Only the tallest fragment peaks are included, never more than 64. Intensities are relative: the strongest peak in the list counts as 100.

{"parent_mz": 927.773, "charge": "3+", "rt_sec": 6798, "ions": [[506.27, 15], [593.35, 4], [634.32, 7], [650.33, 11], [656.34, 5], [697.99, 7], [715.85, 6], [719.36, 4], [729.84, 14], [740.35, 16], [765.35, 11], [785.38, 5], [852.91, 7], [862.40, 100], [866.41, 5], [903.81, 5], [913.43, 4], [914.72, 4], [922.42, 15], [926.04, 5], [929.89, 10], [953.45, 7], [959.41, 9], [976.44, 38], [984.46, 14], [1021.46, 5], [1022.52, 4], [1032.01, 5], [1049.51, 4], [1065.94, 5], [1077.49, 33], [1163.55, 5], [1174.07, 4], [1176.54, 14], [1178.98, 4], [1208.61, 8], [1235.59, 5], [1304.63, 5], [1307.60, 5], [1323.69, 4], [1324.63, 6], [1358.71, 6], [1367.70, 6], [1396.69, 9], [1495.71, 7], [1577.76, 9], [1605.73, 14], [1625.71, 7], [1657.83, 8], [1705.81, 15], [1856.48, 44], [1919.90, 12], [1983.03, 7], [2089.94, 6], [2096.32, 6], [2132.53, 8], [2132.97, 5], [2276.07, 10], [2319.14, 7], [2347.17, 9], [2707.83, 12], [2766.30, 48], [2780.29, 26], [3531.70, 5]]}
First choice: YFKPGM[Oxidation]PFDLM[Oxidation]VFVTNPDGSPAYR
Certainty: highly likely
PTMs: oxidation on M6 and oxidation on M11; Share of listed intensity explained: 38%; Backbone bonds with an ion: 9 of 23; Taxon: Homo sapiens
Peak identities: [(506.27, "y4"), (650.33, "y6"), (729.84, "b12++"), (765.35, "y7"), (852.91, "b14++"), (862.40, "y8"), (959.41, "y9-NH3"), (976.44, "y9"), (984.46, "b8"), (1077.49, "y10"), (1605.73, "b13"), (1919.90, "b16")]

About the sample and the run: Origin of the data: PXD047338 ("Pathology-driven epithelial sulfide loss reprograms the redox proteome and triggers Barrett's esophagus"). Sample source (organism): Homo sapiens. Sample details: material: esophageal biopsy. Proteolysis was carried out with trypsin. Recorded on timsTOF Pro 2.